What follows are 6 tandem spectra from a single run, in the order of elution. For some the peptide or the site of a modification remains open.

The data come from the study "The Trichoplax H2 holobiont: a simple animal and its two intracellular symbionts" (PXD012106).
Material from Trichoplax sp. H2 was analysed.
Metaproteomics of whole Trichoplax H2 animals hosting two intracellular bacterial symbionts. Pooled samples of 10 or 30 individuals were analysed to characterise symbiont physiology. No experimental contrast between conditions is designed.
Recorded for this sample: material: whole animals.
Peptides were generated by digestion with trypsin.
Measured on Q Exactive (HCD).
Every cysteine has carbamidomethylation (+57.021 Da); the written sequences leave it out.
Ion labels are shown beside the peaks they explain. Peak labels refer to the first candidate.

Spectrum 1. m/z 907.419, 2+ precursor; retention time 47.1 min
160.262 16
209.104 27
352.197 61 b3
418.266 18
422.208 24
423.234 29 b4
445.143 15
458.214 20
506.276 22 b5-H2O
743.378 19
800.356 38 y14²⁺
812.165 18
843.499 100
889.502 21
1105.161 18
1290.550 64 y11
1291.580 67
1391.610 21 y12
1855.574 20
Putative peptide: ITHATPSSSYAHCPER
Confidence in the match: 0.90
Calculated monoisotopic mass: 1812.8213 Da

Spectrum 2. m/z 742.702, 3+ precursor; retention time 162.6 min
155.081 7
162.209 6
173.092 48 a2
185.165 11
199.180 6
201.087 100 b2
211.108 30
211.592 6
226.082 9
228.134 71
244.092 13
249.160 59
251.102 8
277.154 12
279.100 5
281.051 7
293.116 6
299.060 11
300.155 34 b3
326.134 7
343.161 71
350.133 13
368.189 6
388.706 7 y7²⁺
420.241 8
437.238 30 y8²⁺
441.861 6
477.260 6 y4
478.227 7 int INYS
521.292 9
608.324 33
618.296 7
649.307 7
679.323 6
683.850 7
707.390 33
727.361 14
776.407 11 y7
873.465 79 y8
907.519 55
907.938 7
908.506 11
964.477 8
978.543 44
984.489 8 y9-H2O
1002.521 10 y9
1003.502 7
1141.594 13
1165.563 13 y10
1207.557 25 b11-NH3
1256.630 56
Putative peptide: AEVINYSGNIYEPPTTDSKK
Confidence in the match: 0.90
Calculated monoisotopic mass: 2225.0852 Da

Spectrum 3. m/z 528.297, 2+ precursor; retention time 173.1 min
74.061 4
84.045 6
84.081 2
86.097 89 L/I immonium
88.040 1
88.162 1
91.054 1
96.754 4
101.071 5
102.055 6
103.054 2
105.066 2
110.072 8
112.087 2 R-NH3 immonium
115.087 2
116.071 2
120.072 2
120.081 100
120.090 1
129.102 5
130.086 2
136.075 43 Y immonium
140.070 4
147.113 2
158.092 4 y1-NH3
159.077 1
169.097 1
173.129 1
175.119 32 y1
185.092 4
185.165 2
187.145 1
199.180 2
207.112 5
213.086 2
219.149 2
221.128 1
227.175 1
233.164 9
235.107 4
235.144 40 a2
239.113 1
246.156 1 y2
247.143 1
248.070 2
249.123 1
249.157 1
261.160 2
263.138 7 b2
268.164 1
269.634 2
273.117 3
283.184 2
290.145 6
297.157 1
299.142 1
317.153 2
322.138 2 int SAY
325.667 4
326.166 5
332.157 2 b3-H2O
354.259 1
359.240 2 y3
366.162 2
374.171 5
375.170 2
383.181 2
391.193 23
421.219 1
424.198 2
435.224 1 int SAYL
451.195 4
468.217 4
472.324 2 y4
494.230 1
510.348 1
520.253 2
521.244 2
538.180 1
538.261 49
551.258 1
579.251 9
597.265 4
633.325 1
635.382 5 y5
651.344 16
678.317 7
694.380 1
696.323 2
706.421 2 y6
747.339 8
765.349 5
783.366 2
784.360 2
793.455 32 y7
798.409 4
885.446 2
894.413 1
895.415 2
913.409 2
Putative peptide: YVSAYLLAR
Confidence in the match: 0.99
Calculated monoisotopic mass: 1054.5811 Da
Probably mixed in: ETTHQVSFLFTDR, charge 3, m/z 527.59; its peaks: y2 = 290.145, y3 = 391.193, y4 = 538.261, b5 = 597.265, y5 = 651.344, b7 = 783.366, y6 = 798.409, y7 = 885.446

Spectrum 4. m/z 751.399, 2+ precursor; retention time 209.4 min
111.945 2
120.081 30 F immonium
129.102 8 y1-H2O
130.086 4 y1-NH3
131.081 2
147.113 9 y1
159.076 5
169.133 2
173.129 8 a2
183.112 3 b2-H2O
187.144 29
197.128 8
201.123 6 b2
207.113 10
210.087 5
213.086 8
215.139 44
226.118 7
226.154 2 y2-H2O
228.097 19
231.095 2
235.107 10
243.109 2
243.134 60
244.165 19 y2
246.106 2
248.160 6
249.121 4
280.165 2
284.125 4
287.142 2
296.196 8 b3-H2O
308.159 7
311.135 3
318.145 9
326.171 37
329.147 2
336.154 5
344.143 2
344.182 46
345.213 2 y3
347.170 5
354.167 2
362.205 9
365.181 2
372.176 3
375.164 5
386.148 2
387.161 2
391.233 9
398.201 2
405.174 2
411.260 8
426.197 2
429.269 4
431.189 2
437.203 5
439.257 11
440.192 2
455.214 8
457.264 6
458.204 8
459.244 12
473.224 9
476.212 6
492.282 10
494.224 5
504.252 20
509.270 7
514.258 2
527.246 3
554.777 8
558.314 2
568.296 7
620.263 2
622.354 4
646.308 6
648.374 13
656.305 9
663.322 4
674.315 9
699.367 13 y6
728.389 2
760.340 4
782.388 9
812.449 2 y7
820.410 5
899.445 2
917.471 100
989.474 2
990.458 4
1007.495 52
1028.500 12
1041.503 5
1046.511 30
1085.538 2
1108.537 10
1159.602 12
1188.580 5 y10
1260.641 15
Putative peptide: VTIFNDLPEQTPK
Confidence in the match: 0.90
Calculated monoisotopic mass: 1500.7824 Da
Probably mixed in: ASSFTPQCLFNTK, charge 2, m/z 750.86; its peaks: b2 = 159.076, b3 = 246.106, y2 = 248.160, y3 = 362.205, b5 = 494.224, y4 = 509.270, y5 = 622.354, y6 = 782.388, y8 = 1007.495, y9 = 1108.537

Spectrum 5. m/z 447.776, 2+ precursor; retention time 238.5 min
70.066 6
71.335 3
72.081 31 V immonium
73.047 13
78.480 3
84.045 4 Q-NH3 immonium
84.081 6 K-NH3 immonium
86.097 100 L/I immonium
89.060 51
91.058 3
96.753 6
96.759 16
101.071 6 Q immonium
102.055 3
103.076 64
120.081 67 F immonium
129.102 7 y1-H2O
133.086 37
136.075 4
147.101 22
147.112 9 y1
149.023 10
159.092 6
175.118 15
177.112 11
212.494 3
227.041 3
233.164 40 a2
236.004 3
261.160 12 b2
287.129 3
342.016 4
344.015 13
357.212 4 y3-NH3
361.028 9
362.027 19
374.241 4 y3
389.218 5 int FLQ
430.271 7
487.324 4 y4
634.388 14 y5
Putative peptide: LFFLQVK
Confidence in the match: 0.60

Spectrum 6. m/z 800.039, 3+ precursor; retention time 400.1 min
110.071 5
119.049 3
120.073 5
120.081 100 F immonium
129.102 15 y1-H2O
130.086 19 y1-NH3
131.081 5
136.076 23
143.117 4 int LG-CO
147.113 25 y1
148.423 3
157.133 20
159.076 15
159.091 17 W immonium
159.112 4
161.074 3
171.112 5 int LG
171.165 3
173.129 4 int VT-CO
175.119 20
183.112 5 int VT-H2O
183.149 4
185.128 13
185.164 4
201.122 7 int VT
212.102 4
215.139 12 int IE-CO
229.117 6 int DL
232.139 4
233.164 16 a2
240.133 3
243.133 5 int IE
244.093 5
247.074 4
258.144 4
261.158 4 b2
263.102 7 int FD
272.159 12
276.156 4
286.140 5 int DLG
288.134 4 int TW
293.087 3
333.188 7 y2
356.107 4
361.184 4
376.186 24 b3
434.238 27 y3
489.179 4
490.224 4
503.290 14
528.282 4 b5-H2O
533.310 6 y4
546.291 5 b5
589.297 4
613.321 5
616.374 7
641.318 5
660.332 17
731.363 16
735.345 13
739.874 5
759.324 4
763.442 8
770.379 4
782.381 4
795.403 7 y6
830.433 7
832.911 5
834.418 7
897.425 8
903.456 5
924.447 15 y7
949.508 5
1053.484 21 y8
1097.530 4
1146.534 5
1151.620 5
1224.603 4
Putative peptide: IFDLGLGDDDGNIEEDFVTWK
Confidence in the match: 0.99
Calculated monoisotopic mass: 2397.1012 Da
Probably mixed in: SAIVFDHVISVMDFVNCQSVK, charge 3, m/z 799.06; its peaks: b2 = 159.076, b3 = 272.159, y6 = 735.345, b7 = 770.379, y7 = 834.418